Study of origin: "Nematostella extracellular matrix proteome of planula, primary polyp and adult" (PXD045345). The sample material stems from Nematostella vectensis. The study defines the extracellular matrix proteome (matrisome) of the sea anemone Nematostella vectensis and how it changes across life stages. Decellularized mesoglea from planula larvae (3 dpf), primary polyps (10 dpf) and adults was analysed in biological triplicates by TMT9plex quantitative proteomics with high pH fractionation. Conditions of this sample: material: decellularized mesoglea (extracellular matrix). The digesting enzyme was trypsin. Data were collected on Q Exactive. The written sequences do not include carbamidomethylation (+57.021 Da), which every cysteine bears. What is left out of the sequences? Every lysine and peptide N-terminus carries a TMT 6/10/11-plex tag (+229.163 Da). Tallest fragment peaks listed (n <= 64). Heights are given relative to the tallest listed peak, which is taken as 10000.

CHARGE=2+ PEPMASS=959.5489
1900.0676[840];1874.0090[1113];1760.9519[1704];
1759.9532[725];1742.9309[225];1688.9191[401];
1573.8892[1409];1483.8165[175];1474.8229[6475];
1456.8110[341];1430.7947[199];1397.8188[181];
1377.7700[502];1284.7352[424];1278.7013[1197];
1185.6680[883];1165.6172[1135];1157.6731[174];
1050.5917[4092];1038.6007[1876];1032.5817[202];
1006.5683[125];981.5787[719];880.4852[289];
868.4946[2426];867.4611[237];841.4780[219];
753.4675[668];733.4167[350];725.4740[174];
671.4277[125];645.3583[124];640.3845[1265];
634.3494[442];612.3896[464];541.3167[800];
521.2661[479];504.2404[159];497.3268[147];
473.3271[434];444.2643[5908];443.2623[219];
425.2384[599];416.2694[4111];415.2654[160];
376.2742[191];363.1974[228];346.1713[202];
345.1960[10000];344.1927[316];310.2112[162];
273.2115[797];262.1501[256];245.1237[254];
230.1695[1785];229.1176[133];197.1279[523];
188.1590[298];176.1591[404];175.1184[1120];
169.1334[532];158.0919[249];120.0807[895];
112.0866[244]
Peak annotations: 345.20 = b1, 1474.82 = y14, 444.26 = b2, 416.27 = a2, 1050.59 = y10, 868.49 = b6, 1038.60 = b8, 230.17 = cleaved tag, 1573.89 = y15, 640.38 = b4, 1278.70 = y12, 1165.62 = y11, 175.12 = y1, 120.08 = imm. F, 1185.67 = b9, 541.32 = b3, 981.58 = b7, 753.47 = b5, 425.24 = int PVLD, 169.13 = int VP-CO, 197.13 = int VP, 1377.77 = y13, 521.27 = y5, 612.39 = a4, 634.35 = y6, 1284.74 = b10, 733.42 = y7, 1456.81 = y14-H2O, 880.49 = y8, 262.15 = y2, 245.12 = y2-NH3, 158.09 = y1-NH3, 112.09 = imm. R-NH3, 363.20 = y3, 346.17 = y3-NH3, 1032.58 = y10-H2O, 1397.82 = b11, 725.47 = a5, 1157.67 = a9, 310.21 = int PVL, 504.24 = y5-NH3, 229.12 = int LD
Rank 1: DVPVLDLGFVISATSR
Probability correct: 99%
Modifications: only the fixed ones | Elemental formula: C84[13C]4H145N20[15N]O26 | Precursor error: +3.0 ppm | Intensity explained: 86% | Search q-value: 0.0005 | Organism: Nematostella vectensis | Precursor neutral mass: 1917.083 Da